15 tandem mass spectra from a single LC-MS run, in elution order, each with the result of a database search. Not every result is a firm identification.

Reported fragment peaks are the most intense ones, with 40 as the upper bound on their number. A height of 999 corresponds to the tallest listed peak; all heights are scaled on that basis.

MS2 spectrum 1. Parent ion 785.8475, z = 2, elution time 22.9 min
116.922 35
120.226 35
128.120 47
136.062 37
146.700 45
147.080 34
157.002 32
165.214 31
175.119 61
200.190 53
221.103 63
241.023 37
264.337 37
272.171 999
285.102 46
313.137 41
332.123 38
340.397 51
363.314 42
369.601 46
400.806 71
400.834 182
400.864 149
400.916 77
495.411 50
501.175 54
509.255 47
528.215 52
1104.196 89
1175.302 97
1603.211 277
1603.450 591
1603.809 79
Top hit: M[+15.9949]HGVNENTGEVDPR [60%]
Measured neutral mass: 1569.680 Da
Labelled peaks: y1 = 175.119, b2-CH4SO = 221.103, y2 = 272.171, b2 = 285.102

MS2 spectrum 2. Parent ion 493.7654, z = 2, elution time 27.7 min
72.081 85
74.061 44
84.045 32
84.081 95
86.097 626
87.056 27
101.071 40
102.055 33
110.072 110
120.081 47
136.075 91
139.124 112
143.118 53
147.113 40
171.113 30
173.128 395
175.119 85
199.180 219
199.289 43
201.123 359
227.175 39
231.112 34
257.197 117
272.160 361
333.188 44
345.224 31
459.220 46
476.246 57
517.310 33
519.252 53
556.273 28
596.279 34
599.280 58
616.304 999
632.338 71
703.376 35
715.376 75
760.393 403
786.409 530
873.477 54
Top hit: TVAVPGESAR [99%]
Precursor error: -3.0 ppm; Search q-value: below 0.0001; Measured neutral mass: 985.516 Da
Labelled peaks: immonium V = 72.081, a1 = 74.061, immonium E-H2O = 84.045, immonium E = 102.055, internal VA-CO = 143.118, internal VA = 171.113, a2 = 173.128, y1 = 175.119, b2 = 201.123, b3 = 272.160, y3 = 333.188, y5 = 519.252, y6-NH3 = 599.280, y6 = 616.304, y7 = 715.376, y8 = 786.409
Probable second peptide in the scan: ILGAGVNQSK, charge 2, m/z 493.78; its peaks: y1 = 147.113, b2 = 227.175, y4 = 476.246, y6 = 632.338, y7 = 703.376, y8 = 760.393, y9 = 873.477

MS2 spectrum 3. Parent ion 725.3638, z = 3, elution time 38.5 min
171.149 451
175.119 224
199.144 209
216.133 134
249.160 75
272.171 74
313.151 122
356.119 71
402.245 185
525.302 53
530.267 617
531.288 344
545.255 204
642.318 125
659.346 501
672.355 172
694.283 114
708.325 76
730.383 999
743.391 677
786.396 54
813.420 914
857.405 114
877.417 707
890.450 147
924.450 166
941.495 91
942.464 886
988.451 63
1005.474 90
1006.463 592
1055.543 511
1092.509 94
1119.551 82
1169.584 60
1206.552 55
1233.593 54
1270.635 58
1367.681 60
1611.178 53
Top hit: VVSKEEAPTNLEM[+15.9949]AQENLR [99%]
Precursor error: +0.5 ppm; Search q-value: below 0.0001; Measured neutral mass: 2173.070 Da
Labelled peaks: a2 = 171.149, y1 = 175.119, b2 = 199.144, internal SK = 216.133, internal PTN = 313.151, y3 = 402.245, b5-H2O = 525.302, y4 = 531.288, y5-NH3 = 642.318, y5 = 659.346, b6 = 672.355, y6 = 730.383, b7 = 743.391, y7-CH4SO = 813.420, y7 = 877.417, b9 = 941.495, y8-CH4SO = 942.464, y8-H2O = 988.451, y8 = 1006.463, b10 = 1055.543, y9 = 1119.551, y10-CH4SO = 1169.584, y10 = 1233.593, y11-CH4SO = 1270.635, y12-CH4SO = 1367.681
Probable second peptide in the scan: SGVNSDFNVPGNSR, charge 2, m/z 725.34; its peaks: y5 = 530.267, y8 = 890.450, y9 = 1005.474, y10 = 1092.509, y11 = 1206.552

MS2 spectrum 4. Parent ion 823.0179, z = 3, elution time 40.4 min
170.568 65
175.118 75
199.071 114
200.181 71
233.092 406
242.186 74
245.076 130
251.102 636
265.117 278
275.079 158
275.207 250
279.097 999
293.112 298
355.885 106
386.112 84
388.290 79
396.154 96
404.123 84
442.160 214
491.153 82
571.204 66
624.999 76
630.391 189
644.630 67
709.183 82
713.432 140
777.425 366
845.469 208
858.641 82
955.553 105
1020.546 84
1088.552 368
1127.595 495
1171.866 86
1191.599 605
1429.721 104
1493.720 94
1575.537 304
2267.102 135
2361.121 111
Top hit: YDYENC[+57.0215]ESSQGDEIM[+15.9949]NQLKK [90%]
Precursor error: +0.1 ppm; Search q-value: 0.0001; Measured neutral mass: 2466.032 Da
Labelled peaks: internal LK = 242.186, internal DE = 245.076, a2 = 251.102, internal YE-CO = 265.117, internal NC[+57.0215] = 275.079, y2 = 275.207, b2 = 279.097, internal YE = 293.112, internal ENC[+57.0215]-H2O = 386.112, y3 = 388.290, internal ENC[+57.0215] = 404.123, b3 = 442.160, internal NC[+57.0215]ES = 491.153, b4 = 571.204, y5 = 630.391, y6-CH4SO = 713.432, y6 = 777.425, y8-CH4SO = 955.553, y10-CH4SO = 1127.595, y10 = 1191.599, y13-CH4SO = 1429.721, y13 = 1493.720

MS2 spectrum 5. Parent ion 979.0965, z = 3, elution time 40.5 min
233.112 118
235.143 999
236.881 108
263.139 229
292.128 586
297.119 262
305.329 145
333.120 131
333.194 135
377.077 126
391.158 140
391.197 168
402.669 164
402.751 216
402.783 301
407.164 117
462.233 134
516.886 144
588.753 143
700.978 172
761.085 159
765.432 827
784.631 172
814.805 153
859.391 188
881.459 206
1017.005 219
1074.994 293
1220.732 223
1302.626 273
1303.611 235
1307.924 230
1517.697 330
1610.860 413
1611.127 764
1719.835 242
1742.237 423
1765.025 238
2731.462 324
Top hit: VYQAGGM[+15.9949]PGGM[+15.9949]HEASGAGGGSGKGPTIEEVD [60%]
Measured neutral mass: 2934.268 Da
Labelled peaks: y2 = 233.112, a2 = 235.143, b2 = 263.139, internal AGGM[+15.9949] = 333.120, b3 = 391.197, b4 = 462.233, y8 = 859.391, y14 = 1302.626, y17 = 1517.697

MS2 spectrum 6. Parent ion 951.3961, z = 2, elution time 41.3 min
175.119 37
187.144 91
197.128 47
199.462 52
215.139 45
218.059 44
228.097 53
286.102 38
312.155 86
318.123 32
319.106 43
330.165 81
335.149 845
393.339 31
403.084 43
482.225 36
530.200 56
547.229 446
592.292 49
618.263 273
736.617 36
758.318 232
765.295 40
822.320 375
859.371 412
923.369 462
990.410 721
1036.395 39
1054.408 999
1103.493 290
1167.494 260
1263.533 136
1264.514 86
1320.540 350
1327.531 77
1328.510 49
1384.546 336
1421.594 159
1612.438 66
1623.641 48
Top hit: LTDSTGC[+57.0215]IMTGM[+15.9949]APDC[+57.0215]R [99%]
Precursor error: -0.6 ppm; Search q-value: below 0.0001; Measured neutral mass: 1900.778 Da
Labelled peaks: y1 = 175.119, a2 = 187.144, b2-H2O = 197.128, b2 = 215.139, internal GC[+57.0215] = 218.059, b3-H2O = 312.155, y2-NH3 = 318.123, internal TGC[+57.0215] = 319.106, b3 = 330.165, y2 = 335.149, y4-NH3 = 530.200, y4 = 547.229, y5 = 618.263, y7-CH4SO = 758.318, y6 = 765.295, y7 = 822.320, y8-CH4SO = 859.371, y8 = 923.369, y9-CH4SO = 990.410, y9-H2O = 1036.395, y9 = 1054.408, y10-CH4SO = 1103.493, y10 = 1167.494, y11-CH4SO = 1263.533, y12-CH4SO = 1320.540, y11 = 1327.531, y12 = 1384.546, y13-CH4SO = 1421.594

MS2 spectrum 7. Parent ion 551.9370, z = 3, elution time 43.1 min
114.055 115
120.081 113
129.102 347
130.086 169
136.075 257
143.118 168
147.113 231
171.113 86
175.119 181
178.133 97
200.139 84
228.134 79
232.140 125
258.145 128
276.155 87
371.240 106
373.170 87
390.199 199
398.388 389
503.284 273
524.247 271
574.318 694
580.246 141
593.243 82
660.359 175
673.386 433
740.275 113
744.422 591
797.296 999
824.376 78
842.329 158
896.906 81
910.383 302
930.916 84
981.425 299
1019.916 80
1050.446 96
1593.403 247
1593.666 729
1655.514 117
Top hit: [+42.0106]-ASNHQC[+57.0215]GLAVALNEK [99%]
Precursor error: -2.9 ppm; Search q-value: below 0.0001; Measured neutral mass: 1652.789 Da
Labelled peaks: b1 = 114.055, y1-H2O = 129.102, y1-NH3 = 130.086, internal GL-CO = 143.118, y1 = 147.113, internal GL = 171.113, internal LN-CO = 200.139, internal LN = 228.134, y2-H2O = 258.145, y2 = 276.155, y3-NH3 = 373.170, y3 = 390.199, y4 = 503.284, y5 = 574.318, b5 = 580.246, y6 = 673.386, b6 = 740.275, y7 = 744.422, b7 = 797.296, b8 = 910.383, b9 = 981.425

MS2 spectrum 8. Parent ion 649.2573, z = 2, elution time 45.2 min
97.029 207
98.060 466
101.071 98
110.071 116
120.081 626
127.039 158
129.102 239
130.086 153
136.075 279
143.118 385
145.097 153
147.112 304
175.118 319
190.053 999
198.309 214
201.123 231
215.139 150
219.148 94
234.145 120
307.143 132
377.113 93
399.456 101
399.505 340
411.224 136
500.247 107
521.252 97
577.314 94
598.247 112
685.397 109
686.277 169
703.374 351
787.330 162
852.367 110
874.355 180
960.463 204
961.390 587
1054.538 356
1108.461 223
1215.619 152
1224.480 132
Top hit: [+42.0106]-M[+15.9949]FSSTC[+57.0215]DYTK [99%]
Precursor error: -0.1 ppm; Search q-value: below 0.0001; Measured neutral mass: 1296.500 Da
Labelled peaks: immonium F = 120.081, y1-H2O = 129.102, y1-NH3 = 130.086, immonium Y = 136.075, y1 = 147.112, b1 = 190.053, internal TC[+57.0215]D = 377.113, y3 = 411.224, y5 = 686.277, y6 = 787.330, y7 = 874.355, y8 = 961.390, y9 = 1108.461

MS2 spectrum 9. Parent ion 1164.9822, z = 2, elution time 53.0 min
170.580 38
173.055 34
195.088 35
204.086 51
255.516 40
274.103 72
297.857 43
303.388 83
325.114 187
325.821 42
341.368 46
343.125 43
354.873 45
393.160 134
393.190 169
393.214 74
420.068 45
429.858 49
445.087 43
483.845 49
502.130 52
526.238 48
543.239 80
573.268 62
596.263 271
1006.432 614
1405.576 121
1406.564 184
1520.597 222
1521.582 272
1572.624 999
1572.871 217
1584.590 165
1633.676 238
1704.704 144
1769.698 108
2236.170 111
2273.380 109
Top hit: DGTSVTAIDSNM[+15.9949]DWSHNFC[+57.0215]R [90%]
Precursor error: -1.6 ppm; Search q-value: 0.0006; Measured neutral mass: 2327.950 Da
Labelled peaks: b2 = 173.055, b3 = 274.103, b4-H2O = 343.125, b6-H2O = 543.239, y4 = 596.263, y7 = 1006.432, y11-CH4SO = 1405.576, y12-CH4SO = 1520.597, y12 = 1584.590, y13-CH4SO = 1633.676

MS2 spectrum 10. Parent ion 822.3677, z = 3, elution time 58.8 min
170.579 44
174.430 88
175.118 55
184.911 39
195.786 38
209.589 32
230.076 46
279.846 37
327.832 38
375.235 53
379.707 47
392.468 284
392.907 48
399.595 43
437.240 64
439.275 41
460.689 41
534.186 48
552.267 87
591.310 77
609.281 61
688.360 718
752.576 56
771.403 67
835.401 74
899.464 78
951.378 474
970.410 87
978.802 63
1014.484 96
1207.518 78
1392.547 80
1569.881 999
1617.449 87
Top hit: SPWSNTYDPPLEDGAM[+15.9949]PSESLR [90%]
Precursor error: -1.6 ppm; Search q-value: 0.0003; Measured neutral mass: 2464.081 Da
Labelled peaks: y1 = 175.118, y3 = 375.235, internal PPLE = 437.240, internal PPLED = 552.267, y5 = 591.310, y6 = 688.360, y7 = 835.401, b8 = 951.378, y10-CH4SO = 1014.484, y11 = 1207.518

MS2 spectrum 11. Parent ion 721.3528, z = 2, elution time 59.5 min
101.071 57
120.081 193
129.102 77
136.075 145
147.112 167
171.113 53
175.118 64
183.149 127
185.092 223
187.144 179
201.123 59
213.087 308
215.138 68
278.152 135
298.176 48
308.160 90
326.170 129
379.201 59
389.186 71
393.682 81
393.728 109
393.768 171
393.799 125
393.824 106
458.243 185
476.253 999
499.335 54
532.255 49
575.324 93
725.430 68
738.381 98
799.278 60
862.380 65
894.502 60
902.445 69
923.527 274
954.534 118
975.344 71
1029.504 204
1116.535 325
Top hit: DPLSGAYYVPTMK [99%]
Precursor error: -3.4 ppm; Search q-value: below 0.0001; Measured neutral mass: 1440.691 Da
Labelled peaks: y1-H2O = 129.102, immonium Y = 136.075, y1 = 147.112, a2 = 185.092, internal LS = 201.123, b2 = 213.087, y2 = 278.152, a3 = 298.176, b3-H2O = 308.160, b3 = 326.170, y3 = 379.201, y4-H2O = 458.243, y4 = 476.253, y5 = 575.324, y6 = 738.381, y9 = 1029.504, y10 = 1116.535

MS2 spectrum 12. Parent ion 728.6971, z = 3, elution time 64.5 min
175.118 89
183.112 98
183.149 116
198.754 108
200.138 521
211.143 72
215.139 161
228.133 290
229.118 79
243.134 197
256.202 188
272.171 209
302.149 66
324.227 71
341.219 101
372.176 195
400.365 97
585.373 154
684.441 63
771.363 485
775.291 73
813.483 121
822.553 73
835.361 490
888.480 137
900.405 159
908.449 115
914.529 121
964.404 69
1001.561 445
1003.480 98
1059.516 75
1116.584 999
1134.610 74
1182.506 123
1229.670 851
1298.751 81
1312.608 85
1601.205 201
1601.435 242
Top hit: IEEIPLLQANVEPEAM[+15.9949]ESR [90%]
Precursor error: -3.9 ppm; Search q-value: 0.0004; Measured neutral mass: 2183.069 Da
Labelled peaks: y1 = 175.118, a2 = 215.139, b2 = 243.134, b3 = 372.176, y7-CH4SO = 771.363, y7 = 835.361, y8-CH4SO = 900.405, y8 = 964.404, y12-CH4SO = 1312.608
Probable second peptide in the scan: NLLDSTEVTLVPR, charge 2, m/z 728.90; its peaks: b2 = 228.133, y2 = 272.171, b3 = 341.219, y5 = 585.373, y6 = 684.441, y7 = 813.483, y8 = 914.529, y9 = 1001.561, y10 = 1116.584, y11 = 1229.670

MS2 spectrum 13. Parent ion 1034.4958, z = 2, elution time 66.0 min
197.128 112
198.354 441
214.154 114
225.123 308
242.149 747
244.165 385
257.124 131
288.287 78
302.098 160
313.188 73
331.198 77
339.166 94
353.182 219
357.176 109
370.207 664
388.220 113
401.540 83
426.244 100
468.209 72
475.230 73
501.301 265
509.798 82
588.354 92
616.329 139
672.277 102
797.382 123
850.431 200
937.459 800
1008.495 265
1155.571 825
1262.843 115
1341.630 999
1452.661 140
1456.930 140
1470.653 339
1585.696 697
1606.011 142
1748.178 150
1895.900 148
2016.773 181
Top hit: LQQLDEGEFASSFDLGSPK [99%]
Precursor error: -1.3 ppm; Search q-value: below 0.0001; Measured neutral mass: 2066.977 Da
Labelled peaks: a2 = 214.154, b2-NH3 = 225.123, b2 = 242.149, y2 = 244.165, internal QQ = 257.124, internal DEG = 302.098, y3-H2O = 313.188, y3 = 331.198, b3-NH3 = 353.182, internal QLD = 357.176, b3 = 370.207, y4 = 388.220, y5 = 501.301, y6 = 616.329, y8 = 850.431, y9 = 937.459, y10 = 1008.495, y11 = 1155.571, y13 = 1341.630, b13 = 1452.661, y14 = 1470.653, y15 = 1585.696

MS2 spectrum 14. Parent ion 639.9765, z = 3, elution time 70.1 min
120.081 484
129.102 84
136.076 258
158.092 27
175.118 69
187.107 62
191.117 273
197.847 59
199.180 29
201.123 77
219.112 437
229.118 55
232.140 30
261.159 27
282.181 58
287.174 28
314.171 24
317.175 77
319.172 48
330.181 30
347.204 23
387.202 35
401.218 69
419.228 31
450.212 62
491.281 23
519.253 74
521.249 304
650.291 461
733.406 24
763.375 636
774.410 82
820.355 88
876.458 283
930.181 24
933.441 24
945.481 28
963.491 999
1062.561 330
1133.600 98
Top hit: IDVGSDADLVIWDGDATR [90%]
Precursor error: -2.0 ppm; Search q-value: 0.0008; Measured neutral mass: 1916.908 Da
Labelled peaks: y1-NH3 = 158.092, y1 = 175.118, a2 = 201.123, b2 = 229.118, y3-NH3 = 330.181, y3 = 347.204, y5 = 519.253, y7 = 820.355, y8 = 933.441
Probable second peptide in the scan: FAVSLLEAMSGR, charge 2, m/z 640.83; its peaks: b2 = 219.112, y2 = 232.140, y3 = 319.172, y4 = 450.212, y5 = 521.249, y6 = 650.291, y7 = 763.375, y8 = 876.458, y9 = 963.491, y10 = 1062.561, y11 = 1133.600

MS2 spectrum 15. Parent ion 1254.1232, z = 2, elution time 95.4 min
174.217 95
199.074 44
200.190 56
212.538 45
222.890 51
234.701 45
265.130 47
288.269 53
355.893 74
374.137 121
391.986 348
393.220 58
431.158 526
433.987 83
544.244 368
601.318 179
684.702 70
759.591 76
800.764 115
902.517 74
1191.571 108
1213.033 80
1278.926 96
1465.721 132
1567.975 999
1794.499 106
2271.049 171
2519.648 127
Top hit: [+42.0106]-MEAGLLVSAQTLQFPDYPDIEK [60%]
Measured neutral mass: 2506.232 Da
Labelled peaks: b3 = 374.137, b4 = 431.158, b5 = 544.244, y5 = 601.318, y12 = 1465.721

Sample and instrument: Sample from Schistosoma mansoni. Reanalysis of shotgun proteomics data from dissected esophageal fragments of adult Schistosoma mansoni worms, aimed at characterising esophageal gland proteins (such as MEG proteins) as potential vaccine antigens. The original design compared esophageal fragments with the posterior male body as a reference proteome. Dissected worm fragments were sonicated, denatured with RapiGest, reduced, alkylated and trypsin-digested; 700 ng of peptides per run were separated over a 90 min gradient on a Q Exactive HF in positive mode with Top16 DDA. Recorded for this sample: material: esophageal fragment of adult worm; time: adult, 45 days after mouse infection. enzyme=trypsin. These spectra were measured on Q Exactive HF.